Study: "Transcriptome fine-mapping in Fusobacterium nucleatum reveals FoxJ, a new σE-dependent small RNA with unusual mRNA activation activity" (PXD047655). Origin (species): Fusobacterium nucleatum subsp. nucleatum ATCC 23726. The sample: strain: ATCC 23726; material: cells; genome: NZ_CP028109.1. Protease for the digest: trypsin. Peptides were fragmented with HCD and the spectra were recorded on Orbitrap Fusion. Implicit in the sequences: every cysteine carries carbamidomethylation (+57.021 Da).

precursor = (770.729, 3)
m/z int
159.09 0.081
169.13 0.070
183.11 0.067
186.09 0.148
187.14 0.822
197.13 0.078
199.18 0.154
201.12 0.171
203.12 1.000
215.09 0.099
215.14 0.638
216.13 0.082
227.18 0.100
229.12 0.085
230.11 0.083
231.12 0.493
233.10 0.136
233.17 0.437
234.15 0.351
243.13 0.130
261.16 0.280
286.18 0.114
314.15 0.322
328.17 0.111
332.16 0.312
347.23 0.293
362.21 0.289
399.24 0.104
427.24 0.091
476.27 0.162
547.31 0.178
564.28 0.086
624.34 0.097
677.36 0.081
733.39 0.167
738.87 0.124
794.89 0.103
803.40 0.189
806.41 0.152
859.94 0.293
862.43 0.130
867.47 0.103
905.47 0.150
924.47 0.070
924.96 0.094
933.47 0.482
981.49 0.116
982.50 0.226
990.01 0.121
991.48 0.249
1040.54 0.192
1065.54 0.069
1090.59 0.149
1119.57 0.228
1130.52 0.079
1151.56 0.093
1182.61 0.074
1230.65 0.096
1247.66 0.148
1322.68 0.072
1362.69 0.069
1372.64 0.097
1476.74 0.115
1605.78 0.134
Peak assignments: 159.09 [immonium W], 183.11 [int LS-H2O], 187.14 [int TI-CO], 197.13 [int TI-H2O], 201.12 [int LS], 203.12 [a2], 215.09 [int MT-H2O], 215.14 [int TI], 216.13 [y2-H2O], 231.12 [b2], 233.10 [int MT], 233.17 [int IF-CO], 234.15 [y2], 243.13 [int IE], 261.16 [int IF], 314.15 [b3-H2O], 332.16 [b3], 347.23 [y3], 362.21 [int TIF], 427.24 [b4-H2O], 476.27 [y4], 547.31 [y5], 624.34 [y10++], 733.39 [y6], 738.87 [y12++], 794.89 [y13-NH3++], 803.40 [y13++], 859.94 [y14++], 862.43 [y7], 924.47 [y15-H2O++], 924.96 [y15-NH3++], 933.47 [y15++], 981.49 [y16-NH3++], 990.01 [y16++], 991.48 [y8], 1040.54 [y17++], 1119.57 [y9], 1230.65 [y10-NH3], 1247.66 [y10], 1362.69 [y11], 1476.74 [y12], 1605.78 [y13]
Leading candidate: VMTIFIENDKKEEWAELSK
Reliability: very strong
Modifications: none | Molecular formula: C104H164N24O33S | Explained intensity: 80% | Bonds covered: 16 of 18 | Organism: Fusobacterium nucleatum | Precursor neutral mass: 2309.165 Da | Residues whose order the peaks leave open: V1-M2, S18-K19